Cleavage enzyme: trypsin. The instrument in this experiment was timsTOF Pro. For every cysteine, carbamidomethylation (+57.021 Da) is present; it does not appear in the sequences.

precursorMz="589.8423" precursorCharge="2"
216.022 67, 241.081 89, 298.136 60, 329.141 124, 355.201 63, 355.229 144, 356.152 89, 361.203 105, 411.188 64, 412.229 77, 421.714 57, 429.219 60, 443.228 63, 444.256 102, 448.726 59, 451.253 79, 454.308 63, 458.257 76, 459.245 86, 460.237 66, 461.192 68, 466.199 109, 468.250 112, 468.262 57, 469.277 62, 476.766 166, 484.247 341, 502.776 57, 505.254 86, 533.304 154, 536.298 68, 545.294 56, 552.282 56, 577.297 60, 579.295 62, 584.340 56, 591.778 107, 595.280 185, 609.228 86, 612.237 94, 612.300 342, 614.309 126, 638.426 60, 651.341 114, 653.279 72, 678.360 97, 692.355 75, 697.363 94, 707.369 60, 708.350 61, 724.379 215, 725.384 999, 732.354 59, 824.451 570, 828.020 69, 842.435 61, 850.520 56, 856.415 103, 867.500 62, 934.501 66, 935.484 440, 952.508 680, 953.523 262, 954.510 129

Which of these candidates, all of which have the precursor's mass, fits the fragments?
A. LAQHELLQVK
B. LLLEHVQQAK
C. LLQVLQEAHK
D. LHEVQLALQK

The answer is C. Count of matched b and y ions: 2 for A, 3 for B, 8 for C and 1 for D.

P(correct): 0.99
Fragment matches: y5-NH3++ = 298.136; internal-QEA = 329.141; y3+ = 355.201; b3+ = 355.229; internal-QEAH = 466.199; y8-NH3++ = 468.250; y8++ = 476.766; y4+ = 484.247; y9++ = 533.304; y5-NH3+ = 595.280; y5+ = 612.300; y6-H2O+ = 707.369; y6-NH3+ = 708.350; y6+ = 725.384; y7+ = 824.451; y8-H2O+ = 934.501; y8-NH3+ = 935.484; y8+ = 952.508